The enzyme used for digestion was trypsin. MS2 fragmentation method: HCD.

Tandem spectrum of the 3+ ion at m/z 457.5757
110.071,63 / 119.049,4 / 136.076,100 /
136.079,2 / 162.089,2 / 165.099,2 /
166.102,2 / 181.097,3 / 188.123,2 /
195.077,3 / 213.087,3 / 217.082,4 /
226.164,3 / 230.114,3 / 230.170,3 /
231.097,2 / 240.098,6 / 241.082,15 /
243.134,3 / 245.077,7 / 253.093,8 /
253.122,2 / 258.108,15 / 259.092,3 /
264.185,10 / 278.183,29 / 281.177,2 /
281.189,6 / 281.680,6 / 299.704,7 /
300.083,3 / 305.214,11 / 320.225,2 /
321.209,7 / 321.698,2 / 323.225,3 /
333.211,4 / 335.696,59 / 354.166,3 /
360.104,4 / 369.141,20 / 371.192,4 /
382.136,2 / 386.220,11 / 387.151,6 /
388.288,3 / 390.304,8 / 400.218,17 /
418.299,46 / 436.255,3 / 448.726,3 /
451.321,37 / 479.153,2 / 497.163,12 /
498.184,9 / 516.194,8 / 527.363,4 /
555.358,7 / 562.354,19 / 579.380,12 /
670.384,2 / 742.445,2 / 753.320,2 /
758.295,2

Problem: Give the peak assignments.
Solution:
| m/z | ion |
|---|---|
| 136.076 | immonium Y |
| 226.164 | y1++ |
| 231.097 | a2 |
| 241.082 | b2-H2O |
| 259.092 | b2 |
| 281.680 | y2-NH3++ |
| 305.214 | whole tag |
| 369.141 | b3-H2O |
| 371.192 | QEL internal |
| 387.151 | b3 |
| 451.321 | y1 |
| 498.184 | b4-H2O |
| 516.194 | b4 |
| 562.354 | y2-NH3 |
| 579.380 | y2 |
| 742.445 | y3 |

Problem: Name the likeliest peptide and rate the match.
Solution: EEQELYQK[+304.2071]
Chance of being right: 99%